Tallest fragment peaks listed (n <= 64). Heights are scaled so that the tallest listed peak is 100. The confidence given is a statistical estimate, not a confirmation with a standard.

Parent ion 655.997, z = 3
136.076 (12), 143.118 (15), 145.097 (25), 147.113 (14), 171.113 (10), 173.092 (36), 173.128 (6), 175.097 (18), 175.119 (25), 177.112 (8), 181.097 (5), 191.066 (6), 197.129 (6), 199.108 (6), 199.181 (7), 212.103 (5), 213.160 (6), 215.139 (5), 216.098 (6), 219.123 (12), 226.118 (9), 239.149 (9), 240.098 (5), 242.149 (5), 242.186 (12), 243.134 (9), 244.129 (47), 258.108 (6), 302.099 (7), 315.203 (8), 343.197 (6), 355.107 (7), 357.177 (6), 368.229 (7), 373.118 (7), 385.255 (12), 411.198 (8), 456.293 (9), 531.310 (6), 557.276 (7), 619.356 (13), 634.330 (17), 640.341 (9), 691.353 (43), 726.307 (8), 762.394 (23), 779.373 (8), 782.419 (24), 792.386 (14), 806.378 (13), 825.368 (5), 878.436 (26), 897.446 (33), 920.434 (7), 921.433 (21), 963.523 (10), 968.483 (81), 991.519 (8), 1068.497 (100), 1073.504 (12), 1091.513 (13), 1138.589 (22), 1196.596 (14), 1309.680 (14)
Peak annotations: {"175.119": "y1 +R", "634.330": "y5", "691.353": "y6 +G", "762.394": "y7 +A", "806.378": "b7", "1091.513": "b10 +PTS", "1073.504": "b10-H2O", "181.097": "a2"}
Peptide matches:
* [-17.0265]-QPTPNREPTSLAGPSQFR (prob. 90%)
PTMs: cyclisation to pyroglutamate on the N-terminus | Formula: C85H132N26O28 | Intensity explained: 16% | Protein's organism: Mus musculus

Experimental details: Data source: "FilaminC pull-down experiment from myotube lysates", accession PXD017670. Species listed for the study: Homo sapiens and Mus musculus. Conditions of this sample: strain: C2 myotubes; material: myotube lysate pull-down eluate (gel band). Proteolysis: trypsin. The experiment used Q Exactive as its mass spectrometer. Fragment peaks have been charge-reduced to 1+ wherever their charge could be determined.